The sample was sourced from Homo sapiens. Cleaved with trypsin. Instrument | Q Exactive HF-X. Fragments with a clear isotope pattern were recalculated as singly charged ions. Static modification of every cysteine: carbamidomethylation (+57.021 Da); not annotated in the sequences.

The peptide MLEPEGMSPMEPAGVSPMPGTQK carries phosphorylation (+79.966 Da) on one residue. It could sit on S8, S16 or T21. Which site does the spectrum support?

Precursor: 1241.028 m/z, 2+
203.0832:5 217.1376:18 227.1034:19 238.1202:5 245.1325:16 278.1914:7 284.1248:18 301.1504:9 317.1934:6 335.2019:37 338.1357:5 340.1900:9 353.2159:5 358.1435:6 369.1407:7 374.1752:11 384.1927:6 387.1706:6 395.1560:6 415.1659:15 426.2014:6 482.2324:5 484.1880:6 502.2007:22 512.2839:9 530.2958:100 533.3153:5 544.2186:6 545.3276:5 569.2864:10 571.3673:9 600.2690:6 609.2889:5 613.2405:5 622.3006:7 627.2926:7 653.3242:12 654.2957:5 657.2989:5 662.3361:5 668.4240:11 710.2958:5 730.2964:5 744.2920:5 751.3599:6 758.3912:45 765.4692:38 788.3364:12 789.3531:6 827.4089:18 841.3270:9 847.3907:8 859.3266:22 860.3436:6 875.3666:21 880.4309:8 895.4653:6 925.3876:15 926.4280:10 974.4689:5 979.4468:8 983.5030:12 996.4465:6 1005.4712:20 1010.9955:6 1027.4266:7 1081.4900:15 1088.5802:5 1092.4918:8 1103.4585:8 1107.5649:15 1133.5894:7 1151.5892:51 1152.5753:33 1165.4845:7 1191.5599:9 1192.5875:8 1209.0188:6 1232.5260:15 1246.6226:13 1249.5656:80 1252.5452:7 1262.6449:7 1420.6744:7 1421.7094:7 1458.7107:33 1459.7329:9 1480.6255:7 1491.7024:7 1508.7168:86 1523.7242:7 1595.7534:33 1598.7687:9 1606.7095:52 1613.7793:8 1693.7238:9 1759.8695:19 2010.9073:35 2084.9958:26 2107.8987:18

So it is S16: MLEPEGMSPMEPAGVS(ph)PMPGTQK. The site that agrees with y5 at 530.2958 and y7 at 758.3912 is S16 and not T21. The ions b8 at 875.3666, y12 at 1249.5656 and y15 at 1606.7095 fit S16 and not S8.

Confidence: secure
Annotated peaks:
m/z 217.14: a2
m/z 227.10: EP internal
m/z 245.13: b2
m/z 284.12: PEG internal
m/z 340.19: LEP internal
m/z 358.14: PME internal
m/z 374.18: b3
m/z 387.17: MPGT internal
m/z 415.17: PEGM internal
m/z 502.20: PEGMS internal
m/z 512.28: y5-H2O
m/z 530.30: y5
m/z 600.27: b5
m/z 657.30: b6
m/z 758.39: y7
m/z 788.34: b7
m/z 827.41: y8-H3PO4
m/z 875.37: b8
m/z 925.39: y8
m/z 983.50: y10-H3PO4
m/z 1005.47: y20-H3PO4++
m/z 1081.49: y10
m/z 1103.46: b10
m/z 1151.59: y12-H3PO4
m/z 1232.53: precursor-NH3++
m/z 1249.57: y12
m/z 1508.72: y15-H3PO4
m/z 1595.75: y16-H3PO4
m/z 1606.71: y15
m/z 1693.72: y16
m/z 2107.90: y20